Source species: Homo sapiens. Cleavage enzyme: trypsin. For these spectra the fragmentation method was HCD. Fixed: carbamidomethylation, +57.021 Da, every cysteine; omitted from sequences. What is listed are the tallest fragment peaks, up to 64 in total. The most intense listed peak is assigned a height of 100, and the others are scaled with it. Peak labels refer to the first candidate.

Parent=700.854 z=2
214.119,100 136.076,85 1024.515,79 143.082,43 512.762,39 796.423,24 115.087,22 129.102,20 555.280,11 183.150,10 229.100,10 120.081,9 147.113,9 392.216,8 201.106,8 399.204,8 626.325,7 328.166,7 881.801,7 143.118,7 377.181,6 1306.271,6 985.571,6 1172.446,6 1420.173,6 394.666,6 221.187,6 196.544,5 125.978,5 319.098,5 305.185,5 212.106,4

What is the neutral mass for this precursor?
Taking the proton mass 1.00728 off the m/z and then multiplying by 2 gives 1399.693 Da.

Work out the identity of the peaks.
{"y1": 147.113, "y3": 305.185, "y4": 392.216, "y5": 555.280, "y8": 796.423, "y10": 1024.515, "y10 2+": 512.762, "b1": 143.082, "b2": 214.119, "b3": 377.181, "y1-H2O": 129.102, "a1": 115.087, "internal-PM-CO": 201.106, "internal-PM": 229.100, "internal-PMVA": 399.204, "immonium Y": 136.076}

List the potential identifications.
[Carbamyl]-VAYPMVAAYSASK
Confidence: confident

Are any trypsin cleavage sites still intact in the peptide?
There are none.

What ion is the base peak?
At m/z 214.119: b2, corresponding to the first 2 residues (VA), charge 1+.

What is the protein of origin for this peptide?
11-beta-hydroxysteroid dehydrogenase 1 (HSD11B1, P28845), residues 175 to 187.

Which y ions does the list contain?
y1, y3, y4, y5, y8 and y10.